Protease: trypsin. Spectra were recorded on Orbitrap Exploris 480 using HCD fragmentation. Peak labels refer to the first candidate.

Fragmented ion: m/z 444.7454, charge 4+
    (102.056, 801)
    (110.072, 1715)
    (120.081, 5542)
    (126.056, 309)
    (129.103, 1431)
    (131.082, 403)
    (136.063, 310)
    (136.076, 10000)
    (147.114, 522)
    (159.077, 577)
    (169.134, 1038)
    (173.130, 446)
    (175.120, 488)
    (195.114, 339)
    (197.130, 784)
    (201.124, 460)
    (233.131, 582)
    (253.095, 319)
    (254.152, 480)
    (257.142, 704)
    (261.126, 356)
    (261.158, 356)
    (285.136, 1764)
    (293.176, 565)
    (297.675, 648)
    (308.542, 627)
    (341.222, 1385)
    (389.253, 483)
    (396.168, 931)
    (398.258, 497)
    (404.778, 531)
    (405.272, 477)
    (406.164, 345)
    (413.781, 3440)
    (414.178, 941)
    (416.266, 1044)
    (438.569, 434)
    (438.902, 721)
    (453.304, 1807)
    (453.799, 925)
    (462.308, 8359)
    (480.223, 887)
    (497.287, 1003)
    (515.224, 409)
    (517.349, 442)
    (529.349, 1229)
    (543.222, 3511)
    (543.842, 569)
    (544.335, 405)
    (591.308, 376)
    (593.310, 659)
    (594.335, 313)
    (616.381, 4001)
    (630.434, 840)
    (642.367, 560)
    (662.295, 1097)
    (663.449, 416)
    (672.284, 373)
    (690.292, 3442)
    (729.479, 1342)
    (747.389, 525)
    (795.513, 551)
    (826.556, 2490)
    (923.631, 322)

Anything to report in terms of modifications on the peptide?
No, none.

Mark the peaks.
147.114  y1
261.158  y2
131.082  y2^2
389.253  y3
517.349  y4
630.434  y5
826.556  y7
413.781  y7^2
462.308  y8^2
308.542  y8^3
543.842  y9^2
285.136  b2
414.178  b3
543.222  b4
690.292  b5
129.103  y1-18
405.272  y7-17^2
453.799  y8-17^2
396.168  b3-18
672.284  b5-18
257.142  a2
662.295  a5
169.134  internal-PV-28
195.114  internal-PP
197.130  internal-PV
233.131  internal-YP-28
261.126  internal-YP
406.164  internal-FEE
102.056  Imm-E
110.072  Imm-H
120.081  Imm-F
136.076  Imm-Y

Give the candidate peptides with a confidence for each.
HFEEFYPPVIKKNK, probability 0.99

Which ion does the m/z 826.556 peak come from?
The ion observed at m/z 826.556 is y7. It represents the last 7 residues (PVIKKNK), charge 1+.

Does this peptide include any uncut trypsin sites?
2 found, after K11 and K12.